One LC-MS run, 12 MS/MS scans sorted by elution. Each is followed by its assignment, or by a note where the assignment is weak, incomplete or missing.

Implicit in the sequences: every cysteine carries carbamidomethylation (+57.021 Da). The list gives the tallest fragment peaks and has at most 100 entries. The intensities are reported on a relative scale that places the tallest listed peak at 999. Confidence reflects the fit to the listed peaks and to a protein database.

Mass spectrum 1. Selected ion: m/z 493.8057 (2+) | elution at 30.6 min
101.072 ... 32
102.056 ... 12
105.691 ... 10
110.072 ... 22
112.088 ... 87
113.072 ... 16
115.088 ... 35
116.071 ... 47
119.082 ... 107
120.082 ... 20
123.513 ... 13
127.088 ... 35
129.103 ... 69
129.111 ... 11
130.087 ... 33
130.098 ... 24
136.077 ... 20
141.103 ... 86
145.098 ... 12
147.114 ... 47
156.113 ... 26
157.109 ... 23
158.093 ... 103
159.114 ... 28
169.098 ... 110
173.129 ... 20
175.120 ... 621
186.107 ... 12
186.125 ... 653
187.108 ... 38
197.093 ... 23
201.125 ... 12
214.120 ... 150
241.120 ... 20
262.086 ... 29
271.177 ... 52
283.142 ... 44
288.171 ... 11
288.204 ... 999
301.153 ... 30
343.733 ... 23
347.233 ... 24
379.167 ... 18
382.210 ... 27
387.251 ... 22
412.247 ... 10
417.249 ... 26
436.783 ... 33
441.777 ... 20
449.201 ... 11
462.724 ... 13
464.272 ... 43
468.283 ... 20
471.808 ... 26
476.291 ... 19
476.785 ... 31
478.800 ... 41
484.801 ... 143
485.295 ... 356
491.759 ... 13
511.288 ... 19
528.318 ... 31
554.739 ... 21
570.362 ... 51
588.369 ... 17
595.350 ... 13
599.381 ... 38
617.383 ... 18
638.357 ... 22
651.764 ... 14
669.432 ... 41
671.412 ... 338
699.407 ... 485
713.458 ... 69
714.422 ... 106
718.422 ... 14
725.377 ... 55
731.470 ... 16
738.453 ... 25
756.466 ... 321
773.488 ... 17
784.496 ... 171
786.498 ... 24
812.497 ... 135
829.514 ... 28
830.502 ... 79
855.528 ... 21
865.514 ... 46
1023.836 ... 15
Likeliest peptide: unassigned
Measured neutral mass: 985.597 Da

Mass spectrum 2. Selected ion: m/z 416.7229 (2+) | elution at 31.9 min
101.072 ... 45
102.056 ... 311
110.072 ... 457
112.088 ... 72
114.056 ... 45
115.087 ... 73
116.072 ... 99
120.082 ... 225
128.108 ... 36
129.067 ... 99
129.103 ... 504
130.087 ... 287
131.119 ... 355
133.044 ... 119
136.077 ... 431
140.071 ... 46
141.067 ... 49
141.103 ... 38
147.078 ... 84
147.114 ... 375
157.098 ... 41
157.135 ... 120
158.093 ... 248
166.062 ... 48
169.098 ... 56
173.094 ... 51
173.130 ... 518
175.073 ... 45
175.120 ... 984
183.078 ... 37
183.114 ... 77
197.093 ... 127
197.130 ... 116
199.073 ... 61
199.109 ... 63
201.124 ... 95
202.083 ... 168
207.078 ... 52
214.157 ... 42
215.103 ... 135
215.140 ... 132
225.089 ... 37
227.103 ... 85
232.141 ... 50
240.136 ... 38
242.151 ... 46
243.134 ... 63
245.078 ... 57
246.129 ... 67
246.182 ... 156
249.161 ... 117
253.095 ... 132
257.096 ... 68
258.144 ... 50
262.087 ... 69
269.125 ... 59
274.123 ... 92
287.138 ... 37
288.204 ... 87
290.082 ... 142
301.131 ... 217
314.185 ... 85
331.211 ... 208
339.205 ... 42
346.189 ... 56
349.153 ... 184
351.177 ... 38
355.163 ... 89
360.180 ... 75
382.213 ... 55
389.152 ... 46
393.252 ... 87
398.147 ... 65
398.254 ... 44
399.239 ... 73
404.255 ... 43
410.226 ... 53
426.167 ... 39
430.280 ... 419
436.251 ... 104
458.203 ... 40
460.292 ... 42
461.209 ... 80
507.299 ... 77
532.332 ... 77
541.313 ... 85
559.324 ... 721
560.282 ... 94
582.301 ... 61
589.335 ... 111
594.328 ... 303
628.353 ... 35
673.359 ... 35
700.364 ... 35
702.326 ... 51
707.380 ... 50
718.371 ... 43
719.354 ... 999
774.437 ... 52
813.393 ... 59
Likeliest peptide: ICEVGVR
How sure: highly likely, 90%
Modifications: only the fixed ones
Calculated mass: 831.4273 Da
Bond coverage: 5 of 6
Measured neutral mass: 831.431 Da
Order not shown by the fragments: G5-V6
Peak assignments: y1 (175.120), y3 (331.211), y4 (430.280), y5 (559.324), y6 (719.354), y6++ (360.180), b2 (274.123), y1-NH3 (158.093), y3-NH3 (314.185), y5-H2O (541.313), y6-NH3 (702.326), y6-H2O++ (351.177), a2 (246.129), internal CEV (389.152), imm(E) (102.056), imm(R-NH3) (112.088), imm(C(cam)) (133.044)

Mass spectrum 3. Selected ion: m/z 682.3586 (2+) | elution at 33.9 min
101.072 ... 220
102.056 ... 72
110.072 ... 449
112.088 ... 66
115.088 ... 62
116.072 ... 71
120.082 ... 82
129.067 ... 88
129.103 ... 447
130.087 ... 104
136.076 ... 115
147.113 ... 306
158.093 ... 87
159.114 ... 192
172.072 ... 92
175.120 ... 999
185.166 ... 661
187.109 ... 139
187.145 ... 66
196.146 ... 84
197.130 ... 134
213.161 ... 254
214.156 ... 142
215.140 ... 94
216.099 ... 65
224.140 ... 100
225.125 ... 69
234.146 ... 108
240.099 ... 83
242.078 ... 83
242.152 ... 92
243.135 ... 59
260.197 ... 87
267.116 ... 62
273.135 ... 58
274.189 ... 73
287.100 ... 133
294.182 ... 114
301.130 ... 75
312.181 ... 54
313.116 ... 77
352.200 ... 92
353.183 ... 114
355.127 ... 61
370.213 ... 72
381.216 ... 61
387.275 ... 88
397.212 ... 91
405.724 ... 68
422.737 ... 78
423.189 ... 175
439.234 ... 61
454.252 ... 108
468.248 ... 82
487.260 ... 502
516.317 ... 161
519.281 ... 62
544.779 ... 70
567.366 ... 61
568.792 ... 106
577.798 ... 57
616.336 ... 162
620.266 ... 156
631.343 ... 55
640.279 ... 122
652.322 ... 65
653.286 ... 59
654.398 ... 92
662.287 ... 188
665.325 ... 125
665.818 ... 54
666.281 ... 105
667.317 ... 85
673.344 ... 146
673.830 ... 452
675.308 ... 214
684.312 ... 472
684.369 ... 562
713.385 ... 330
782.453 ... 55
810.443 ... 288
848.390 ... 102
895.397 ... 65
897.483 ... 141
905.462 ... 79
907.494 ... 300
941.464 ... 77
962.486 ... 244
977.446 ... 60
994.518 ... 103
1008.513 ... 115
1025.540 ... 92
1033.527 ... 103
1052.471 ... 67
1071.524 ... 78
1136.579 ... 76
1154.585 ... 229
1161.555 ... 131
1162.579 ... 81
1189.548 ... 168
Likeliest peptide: KFDEGRDEIVR
How sure: highly likely, 95%
Modifications: none
Calculated mass: 1362.6892 Da
Bond coverage: 8 of 10
Measured neutral mass: 1362.703 Da
Order not shown by the fragments: K1-F2, G5-R6
Peak assignments: y1 (175.120), y2 (274.189), y3 (387.275), y4 (516.317), y5 (631.343), y7++ (422.737), y8++ (487.260), y9++ (544.779), b7 (848.390), b8 (977.446), y1-NH3 (158.093), y9-NH3 (1071.524), precursor-H2O++ (673.344), imm(E) (102.056), imm(R-NH3) (112.088), imm(F) (120.082)

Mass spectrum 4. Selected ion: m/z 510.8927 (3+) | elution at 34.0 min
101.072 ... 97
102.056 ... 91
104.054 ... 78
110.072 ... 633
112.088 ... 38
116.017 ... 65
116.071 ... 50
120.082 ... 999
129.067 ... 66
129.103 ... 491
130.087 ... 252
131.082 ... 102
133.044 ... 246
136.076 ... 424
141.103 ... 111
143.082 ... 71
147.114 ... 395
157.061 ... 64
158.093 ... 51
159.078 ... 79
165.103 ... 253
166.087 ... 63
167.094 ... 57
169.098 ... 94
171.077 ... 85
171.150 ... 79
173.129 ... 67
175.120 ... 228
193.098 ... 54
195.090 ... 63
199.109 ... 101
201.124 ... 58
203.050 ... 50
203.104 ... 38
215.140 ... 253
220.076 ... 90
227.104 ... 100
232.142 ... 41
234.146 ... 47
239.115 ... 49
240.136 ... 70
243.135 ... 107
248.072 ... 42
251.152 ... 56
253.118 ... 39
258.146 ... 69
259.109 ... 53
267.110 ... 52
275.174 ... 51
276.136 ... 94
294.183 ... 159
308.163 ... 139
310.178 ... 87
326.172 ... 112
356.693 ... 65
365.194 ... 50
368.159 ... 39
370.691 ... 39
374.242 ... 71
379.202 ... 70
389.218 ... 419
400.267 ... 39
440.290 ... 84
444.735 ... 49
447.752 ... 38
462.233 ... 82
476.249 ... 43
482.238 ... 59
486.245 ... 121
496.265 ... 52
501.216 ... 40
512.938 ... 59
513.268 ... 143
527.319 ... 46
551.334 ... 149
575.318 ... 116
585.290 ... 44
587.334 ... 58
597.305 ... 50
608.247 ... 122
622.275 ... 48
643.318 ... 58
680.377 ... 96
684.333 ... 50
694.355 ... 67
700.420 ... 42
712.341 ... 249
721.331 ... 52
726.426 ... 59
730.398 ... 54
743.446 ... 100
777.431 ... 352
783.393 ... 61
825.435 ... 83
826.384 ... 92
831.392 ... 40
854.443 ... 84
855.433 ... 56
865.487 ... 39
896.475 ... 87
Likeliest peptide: CSNCDGHLGHVFK
How sure: highly likely, 90%
Modifications: only the fixed ones
Calculated mass: 1529.6504 Da
Bond coverage: 6 of 12
Measured neutral mass: 1529.656 Da
Order not shown by the fragments: C1-S2, N3-D5, G6-H7, G9-V11
Peak assignments: y1 (147.114), y2 (294.183), y5 (587.334), y6 (700.420), y8++ (447.752), b2 (248.072), y1-H2O (129.103), y1-NH3 (130.087), y9-H2O++ (496.265), a1 (133.044), a2 (220.076), internal GHLG (365.194), imm(H) (110.072), imm(F) (120.082)

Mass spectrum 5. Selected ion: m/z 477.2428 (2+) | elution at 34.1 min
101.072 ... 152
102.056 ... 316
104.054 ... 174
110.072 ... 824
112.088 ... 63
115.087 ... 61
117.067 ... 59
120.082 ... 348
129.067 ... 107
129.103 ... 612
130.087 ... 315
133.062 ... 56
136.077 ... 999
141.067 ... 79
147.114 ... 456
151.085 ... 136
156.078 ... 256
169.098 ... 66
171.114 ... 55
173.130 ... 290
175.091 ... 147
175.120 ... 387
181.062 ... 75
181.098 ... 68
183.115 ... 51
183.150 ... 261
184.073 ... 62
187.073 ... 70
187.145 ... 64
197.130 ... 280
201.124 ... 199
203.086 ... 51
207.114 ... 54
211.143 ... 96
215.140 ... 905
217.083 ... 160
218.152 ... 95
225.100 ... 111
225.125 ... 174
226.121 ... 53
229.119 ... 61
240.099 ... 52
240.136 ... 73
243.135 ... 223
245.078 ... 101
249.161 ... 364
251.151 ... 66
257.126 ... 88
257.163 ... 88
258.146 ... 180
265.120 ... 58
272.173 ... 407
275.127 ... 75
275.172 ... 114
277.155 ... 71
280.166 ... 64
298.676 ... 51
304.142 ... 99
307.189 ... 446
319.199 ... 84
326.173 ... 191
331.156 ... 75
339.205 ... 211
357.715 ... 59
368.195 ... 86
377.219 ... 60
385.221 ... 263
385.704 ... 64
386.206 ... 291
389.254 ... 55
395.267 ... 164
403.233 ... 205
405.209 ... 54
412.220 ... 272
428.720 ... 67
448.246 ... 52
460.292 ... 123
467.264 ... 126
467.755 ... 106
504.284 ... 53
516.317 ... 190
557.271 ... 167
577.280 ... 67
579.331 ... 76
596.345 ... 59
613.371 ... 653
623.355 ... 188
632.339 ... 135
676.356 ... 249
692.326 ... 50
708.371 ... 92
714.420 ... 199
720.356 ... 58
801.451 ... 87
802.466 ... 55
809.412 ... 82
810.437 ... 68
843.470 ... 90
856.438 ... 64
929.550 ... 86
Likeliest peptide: GSGEYALTR
How sure: about even, 60%
Measured neutral mass: 952.471 Da
Peak assignments: y1 (175.120), y3 (389.254), y4 (460.292), y5 (623.355), y7 (809.412), y7++ (405.209), y6-NH3++ (368.195), b3-H2O (184.073), a2 (117.067), imm(E) (102.056), imm(R-NH3) (112.088), imm(Y) (136.077)

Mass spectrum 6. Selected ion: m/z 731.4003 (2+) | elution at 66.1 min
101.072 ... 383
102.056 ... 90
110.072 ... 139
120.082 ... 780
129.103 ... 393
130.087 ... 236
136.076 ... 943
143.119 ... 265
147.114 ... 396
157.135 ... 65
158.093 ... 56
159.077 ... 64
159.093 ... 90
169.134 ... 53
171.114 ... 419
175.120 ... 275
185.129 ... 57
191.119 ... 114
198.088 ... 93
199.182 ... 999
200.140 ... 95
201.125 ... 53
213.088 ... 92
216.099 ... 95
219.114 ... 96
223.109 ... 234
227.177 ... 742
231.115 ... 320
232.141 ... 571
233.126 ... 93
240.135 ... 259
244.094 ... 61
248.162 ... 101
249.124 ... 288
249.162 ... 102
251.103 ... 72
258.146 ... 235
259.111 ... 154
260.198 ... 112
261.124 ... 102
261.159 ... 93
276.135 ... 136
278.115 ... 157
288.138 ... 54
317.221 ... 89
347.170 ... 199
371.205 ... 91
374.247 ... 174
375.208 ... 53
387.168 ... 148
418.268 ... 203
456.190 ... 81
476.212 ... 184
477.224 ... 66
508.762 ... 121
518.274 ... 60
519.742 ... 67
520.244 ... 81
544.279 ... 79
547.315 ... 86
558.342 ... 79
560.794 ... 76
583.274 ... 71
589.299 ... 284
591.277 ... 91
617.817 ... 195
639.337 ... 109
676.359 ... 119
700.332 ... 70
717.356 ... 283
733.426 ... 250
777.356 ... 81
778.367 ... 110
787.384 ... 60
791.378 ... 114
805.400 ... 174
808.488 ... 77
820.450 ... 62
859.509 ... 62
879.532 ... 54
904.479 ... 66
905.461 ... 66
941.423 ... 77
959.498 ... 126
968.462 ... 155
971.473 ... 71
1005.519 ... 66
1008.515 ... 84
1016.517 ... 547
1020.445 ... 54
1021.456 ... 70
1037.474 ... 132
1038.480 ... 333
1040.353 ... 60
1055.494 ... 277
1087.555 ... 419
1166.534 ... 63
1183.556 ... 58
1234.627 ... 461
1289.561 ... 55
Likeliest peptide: unidentified
Measured neutral mass: 1460.786 Da
Several fragments fit a peptide of similar m/z: EFQSYEEETGLK (2+), giving y1 (147.114), y2 (260.198), y3 (317.221), y4 (418.268), y7 (805.400), y8 (968.462), y9 (1055.494)

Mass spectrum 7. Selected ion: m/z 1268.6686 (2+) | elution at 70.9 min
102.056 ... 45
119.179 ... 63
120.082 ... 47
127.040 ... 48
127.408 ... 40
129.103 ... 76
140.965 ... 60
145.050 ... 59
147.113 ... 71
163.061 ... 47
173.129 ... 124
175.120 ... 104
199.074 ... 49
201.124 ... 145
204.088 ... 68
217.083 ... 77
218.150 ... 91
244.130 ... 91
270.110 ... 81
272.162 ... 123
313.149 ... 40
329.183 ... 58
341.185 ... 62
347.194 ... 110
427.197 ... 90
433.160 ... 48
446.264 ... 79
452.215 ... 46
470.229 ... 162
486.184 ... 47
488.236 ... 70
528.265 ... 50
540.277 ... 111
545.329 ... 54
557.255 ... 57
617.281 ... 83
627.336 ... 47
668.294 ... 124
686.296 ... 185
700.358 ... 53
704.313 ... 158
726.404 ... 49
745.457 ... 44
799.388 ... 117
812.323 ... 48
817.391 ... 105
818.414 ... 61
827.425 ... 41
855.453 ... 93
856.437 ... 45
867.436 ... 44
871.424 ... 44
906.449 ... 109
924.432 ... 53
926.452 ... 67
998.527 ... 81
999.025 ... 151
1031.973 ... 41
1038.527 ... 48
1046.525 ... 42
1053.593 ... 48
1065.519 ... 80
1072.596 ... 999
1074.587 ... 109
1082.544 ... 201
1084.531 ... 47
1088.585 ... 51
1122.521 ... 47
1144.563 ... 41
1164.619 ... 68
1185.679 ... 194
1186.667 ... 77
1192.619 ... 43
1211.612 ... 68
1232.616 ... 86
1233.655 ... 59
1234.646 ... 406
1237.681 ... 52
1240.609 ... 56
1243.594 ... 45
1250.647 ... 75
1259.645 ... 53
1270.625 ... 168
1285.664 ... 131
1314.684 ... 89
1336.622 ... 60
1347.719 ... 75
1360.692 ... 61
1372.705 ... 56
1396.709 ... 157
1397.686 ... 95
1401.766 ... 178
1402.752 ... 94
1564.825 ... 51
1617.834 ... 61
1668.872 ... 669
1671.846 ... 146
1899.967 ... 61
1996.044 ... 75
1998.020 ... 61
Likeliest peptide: none found
Measured neutral mass: 2535.323 Da

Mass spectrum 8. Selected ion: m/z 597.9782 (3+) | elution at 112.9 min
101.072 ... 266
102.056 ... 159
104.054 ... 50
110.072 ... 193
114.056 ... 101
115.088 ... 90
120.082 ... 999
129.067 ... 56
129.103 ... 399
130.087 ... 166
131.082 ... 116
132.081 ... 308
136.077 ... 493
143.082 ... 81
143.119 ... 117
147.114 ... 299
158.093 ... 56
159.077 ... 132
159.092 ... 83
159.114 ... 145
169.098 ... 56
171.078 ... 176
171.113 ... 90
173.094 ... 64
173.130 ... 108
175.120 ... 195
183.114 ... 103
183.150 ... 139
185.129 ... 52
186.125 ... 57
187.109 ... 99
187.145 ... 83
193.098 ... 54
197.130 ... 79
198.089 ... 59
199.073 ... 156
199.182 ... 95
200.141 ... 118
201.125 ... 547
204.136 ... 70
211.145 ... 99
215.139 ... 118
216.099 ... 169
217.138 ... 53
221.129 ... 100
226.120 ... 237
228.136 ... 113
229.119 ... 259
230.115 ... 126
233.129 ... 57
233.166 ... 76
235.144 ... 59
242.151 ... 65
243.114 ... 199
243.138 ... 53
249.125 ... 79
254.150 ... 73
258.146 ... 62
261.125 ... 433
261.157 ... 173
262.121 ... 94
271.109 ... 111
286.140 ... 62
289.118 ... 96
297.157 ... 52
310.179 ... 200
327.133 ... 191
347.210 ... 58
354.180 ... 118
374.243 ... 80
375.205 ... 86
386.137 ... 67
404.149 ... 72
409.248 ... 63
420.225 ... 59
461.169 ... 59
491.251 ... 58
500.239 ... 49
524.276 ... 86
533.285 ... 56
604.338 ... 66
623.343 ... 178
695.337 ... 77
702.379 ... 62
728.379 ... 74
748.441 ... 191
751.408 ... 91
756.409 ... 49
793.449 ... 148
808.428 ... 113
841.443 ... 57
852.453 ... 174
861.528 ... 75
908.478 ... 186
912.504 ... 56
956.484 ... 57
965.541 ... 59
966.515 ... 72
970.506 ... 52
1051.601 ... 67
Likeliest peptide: no confident match
Measured neutral mass: 1790.913 Da

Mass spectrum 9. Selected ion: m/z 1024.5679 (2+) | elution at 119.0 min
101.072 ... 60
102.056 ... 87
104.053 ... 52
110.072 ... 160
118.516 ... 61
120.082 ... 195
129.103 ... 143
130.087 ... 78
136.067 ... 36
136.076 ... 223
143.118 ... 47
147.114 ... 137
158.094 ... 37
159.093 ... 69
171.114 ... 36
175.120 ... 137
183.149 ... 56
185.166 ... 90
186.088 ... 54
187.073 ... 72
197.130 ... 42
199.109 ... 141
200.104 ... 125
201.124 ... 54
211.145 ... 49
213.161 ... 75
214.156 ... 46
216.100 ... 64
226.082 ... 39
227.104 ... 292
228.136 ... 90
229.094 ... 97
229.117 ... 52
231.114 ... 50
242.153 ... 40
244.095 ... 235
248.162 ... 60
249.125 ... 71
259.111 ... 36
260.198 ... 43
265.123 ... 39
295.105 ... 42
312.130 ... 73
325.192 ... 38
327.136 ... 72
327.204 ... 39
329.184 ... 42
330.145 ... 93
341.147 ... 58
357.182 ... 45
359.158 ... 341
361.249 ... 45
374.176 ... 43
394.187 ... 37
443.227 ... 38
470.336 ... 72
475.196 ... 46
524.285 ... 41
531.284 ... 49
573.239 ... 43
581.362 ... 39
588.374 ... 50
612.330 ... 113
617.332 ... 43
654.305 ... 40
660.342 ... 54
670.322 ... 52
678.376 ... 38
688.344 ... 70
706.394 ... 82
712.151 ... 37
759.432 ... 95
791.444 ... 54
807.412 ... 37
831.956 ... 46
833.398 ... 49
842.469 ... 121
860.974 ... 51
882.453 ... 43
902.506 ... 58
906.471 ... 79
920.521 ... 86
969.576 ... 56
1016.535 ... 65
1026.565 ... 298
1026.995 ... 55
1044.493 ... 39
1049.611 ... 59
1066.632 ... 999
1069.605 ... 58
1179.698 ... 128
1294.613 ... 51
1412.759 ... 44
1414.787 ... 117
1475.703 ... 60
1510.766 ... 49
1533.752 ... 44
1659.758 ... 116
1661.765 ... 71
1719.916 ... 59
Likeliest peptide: not identified
Measured neutral mass: 2047.121 Da

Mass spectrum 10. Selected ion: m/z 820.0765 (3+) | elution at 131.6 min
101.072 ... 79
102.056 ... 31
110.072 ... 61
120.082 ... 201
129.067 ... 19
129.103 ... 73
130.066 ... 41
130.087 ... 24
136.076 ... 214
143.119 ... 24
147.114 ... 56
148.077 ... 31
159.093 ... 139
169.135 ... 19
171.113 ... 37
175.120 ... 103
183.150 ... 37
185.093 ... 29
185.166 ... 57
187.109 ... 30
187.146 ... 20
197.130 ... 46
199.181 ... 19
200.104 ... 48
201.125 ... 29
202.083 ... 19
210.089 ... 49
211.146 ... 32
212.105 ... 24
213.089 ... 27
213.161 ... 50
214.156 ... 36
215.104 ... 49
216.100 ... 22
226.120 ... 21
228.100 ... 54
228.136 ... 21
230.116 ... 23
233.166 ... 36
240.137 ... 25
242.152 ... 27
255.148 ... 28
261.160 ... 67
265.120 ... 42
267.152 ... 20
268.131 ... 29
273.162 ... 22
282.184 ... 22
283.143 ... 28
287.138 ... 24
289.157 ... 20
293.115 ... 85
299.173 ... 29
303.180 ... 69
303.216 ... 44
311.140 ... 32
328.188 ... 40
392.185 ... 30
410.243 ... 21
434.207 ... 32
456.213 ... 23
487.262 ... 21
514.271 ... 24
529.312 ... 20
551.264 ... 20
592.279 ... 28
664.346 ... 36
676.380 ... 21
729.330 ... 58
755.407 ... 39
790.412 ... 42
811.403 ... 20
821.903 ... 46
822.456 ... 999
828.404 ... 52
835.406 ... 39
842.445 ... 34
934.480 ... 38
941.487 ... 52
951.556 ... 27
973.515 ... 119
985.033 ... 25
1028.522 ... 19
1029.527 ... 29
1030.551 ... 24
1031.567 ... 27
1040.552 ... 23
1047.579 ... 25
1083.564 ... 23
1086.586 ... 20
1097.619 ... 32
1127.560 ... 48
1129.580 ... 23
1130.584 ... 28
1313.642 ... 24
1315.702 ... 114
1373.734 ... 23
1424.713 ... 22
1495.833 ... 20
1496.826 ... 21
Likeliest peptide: unknown
Measured neutral mass: 2457.208 Da

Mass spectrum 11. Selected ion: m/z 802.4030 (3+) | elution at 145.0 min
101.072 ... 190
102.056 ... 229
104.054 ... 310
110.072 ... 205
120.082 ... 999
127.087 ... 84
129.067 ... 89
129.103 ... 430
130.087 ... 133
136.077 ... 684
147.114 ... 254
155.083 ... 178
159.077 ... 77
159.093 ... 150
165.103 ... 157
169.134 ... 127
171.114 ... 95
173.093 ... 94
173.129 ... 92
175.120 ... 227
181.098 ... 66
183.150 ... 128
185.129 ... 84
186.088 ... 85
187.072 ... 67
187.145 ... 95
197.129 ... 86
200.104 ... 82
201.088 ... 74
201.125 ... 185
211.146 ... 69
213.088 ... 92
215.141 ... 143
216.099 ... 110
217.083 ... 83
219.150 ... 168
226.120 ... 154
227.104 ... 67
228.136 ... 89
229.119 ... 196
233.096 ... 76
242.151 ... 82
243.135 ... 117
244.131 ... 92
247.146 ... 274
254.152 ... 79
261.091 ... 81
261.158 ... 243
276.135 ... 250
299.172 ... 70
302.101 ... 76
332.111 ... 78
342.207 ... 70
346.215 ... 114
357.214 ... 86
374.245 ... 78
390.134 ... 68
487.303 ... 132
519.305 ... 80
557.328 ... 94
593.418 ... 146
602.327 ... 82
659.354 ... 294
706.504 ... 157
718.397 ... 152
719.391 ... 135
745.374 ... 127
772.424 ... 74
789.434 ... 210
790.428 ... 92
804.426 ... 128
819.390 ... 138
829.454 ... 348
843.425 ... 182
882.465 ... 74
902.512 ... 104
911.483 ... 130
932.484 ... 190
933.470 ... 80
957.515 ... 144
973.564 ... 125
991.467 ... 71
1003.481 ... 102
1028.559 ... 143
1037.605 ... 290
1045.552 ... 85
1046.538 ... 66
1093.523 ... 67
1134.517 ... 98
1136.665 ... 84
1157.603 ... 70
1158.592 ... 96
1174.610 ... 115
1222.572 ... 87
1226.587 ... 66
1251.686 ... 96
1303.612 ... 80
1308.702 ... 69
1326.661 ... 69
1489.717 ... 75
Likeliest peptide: no confident match
Measured neutral mass: 2404.187 Da
Several fragments fit a peptide of similar m/z: VFVLDEADNMLEAQGLGDQAIR (3+), giving y1 (175.120), b2 (247.146), b3 (346.215), y5 (602.327), y8 (829.454), y9 (957.515), b10 (1134.517)

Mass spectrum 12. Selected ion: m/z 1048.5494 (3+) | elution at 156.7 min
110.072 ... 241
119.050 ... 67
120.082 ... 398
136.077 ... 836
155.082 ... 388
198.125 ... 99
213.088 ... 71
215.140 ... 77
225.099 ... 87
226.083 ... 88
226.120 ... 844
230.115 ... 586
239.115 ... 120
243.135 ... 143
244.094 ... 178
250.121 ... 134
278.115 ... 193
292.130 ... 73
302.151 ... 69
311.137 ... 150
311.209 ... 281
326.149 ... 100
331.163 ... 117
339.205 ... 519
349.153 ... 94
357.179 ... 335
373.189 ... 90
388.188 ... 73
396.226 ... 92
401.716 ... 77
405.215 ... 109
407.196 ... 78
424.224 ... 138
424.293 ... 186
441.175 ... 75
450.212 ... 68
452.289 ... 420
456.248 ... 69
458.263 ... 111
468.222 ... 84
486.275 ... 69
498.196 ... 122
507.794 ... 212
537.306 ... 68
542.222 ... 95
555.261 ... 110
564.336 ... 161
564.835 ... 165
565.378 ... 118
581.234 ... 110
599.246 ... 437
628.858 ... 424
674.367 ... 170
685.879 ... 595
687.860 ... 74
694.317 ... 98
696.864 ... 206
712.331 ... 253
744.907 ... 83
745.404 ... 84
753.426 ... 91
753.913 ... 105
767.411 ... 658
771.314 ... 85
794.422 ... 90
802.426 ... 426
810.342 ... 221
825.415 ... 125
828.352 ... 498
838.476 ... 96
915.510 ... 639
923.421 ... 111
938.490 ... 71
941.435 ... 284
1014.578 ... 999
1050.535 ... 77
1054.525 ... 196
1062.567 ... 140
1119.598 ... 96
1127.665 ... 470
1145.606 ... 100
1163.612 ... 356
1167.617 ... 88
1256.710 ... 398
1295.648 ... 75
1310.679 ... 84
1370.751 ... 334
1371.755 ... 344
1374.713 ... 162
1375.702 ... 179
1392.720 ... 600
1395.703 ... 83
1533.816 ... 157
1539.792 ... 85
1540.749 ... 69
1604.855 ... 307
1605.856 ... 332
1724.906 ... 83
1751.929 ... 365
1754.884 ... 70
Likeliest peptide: no confident match
Measured neutral mass: 3142.626 Da

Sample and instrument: Organism of origin: Candida albicans. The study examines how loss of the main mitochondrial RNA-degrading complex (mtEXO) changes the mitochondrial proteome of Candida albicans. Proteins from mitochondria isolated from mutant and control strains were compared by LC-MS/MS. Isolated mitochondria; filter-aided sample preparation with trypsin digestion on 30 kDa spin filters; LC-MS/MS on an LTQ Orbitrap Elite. Sample details: material: isolated mitochondria; extract: FASP trypsin digest. The peptides result from digestion with trypsin. Run on LTQ Orbitrap Elite, fragmented with HCD.